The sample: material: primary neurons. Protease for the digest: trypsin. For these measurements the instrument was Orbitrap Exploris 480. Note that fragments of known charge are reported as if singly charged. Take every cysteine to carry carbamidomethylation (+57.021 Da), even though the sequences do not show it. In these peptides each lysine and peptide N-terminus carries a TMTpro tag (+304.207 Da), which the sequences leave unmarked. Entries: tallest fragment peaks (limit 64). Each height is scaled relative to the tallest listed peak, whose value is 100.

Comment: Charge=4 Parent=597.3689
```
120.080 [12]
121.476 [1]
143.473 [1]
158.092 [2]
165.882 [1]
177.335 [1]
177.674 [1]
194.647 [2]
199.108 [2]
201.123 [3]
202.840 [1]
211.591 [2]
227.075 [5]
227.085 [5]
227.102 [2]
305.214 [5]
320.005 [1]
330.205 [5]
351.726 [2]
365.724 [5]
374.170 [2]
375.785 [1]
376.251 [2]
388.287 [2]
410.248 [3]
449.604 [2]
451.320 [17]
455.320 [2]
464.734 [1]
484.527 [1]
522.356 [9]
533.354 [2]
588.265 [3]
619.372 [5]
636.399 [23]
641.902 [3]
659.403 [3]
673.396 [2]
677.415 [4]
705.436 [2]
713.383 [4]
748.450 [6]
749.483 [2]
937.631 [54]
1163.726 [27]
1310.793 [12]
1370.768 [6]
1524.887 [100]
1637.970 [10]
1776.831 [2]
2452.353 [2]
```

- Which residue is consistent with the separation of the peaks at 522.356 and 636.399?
  That is a gap of 114.043, so it matches asparagine (N) (residue mass 114.043).

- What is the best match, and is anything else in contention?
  {"SLKPEFVDIINAK": "99%"}

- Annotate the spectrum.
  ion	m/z
y1	451.320
y2	522.356
y3	636.399
y4	749.483
b3	937.631
b5	1163.726
b6	1310.793
b7^2	705.436
b8	1524.887
b9	1637.970
y3-NH3	619.372
PE-CO internal	199.108
PE internal	227.102
PEF internal	374.170
PEFVD internal	588.265
KPE internal	659.403
imm. F	120.080
cleaved tag	305.214

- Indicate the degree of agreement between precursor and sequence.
  theoretical_mz=597.3686; error=+0.5 ppm.

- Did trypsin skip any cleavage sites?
  The peptide contains none.